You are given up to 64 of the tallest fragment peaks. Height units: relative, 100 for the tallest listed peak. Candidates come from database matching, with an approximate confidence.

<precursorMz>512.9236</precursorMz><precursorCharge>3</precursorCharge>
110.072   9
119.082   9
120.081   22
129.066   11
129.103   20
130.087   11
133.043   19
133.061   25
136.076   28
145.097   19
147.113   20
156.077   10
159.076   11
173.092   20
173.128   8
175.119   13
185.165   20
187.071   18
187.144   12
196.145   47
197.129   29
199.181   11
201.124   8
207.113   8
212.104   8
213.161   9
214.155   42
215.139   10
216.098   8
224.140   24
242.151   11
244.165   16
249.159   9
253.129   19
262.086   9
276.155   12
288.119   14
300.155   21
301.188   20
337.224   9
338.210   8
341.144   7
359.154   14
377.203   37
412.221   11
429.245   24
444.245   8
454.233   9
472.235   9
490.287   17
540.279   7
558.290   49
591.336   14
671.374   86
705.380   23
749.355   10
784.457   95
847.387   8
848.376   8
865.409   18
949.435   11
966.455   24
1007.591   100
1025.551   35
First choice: ATGEIVTC(cam)NTITEK
Confidence: very strong, 99%
Could also be: nothing close
Modified residues: carbamidomethylation on C8
Mass error: -0.7 ppm
Explained intensity: 28%
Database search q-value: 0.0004
From protein: 60S ribosomal protein L20 (SMACR_04642, A0A8S8ZD50)
Position in protein: 28-41
Precursor neutral mass: 1535.749 Da
Residues whose order the peaks leave open: A1-T2, G3-E4
Peak identities:
mz,ion
129.103,y1-H2O
130.087,y1-NH3
133.043,Imm-C(cam)
145.097,a2
147.113,y1
173.092,b2
212.104,b3-H2O
276.155,y2
288.119,internal TGE
300.155,internal GEI
341.144,b4-H2O
359.154,b4
377.203,y3
444.245,a5
454.233,b5-H2O
472.235,b5
490.287,y4
591.336,y5
705.380,y6
848.376,y7-NH3
865.409,y7
949.435,y8-NH3
966.455,y8

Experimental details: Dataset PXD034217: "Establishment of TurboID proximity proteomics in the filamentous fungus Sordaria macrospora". The sample comes from Sordaria macrospora. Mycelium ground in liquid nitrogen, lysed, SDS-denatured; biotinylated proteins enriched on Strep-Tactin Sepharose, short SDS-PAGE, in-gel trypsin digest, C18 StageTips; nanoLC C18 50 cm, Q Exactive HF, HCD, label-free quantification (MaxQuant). Experimental condition: material: mycelium; medium: Sordaria Westergaard's medium with 50 nM biotin and 40 mg/L arginine; time: 4 days growth; treatment: biotin boost 10 µM, 30 min; extract: biotin affinity purification (Strep-Tactin). Proteins were cut into peptides with trypsin. Run on Q Exactive HF. Processing: isotope clusters collapsed and converted to charge 1; other peaks left as measured.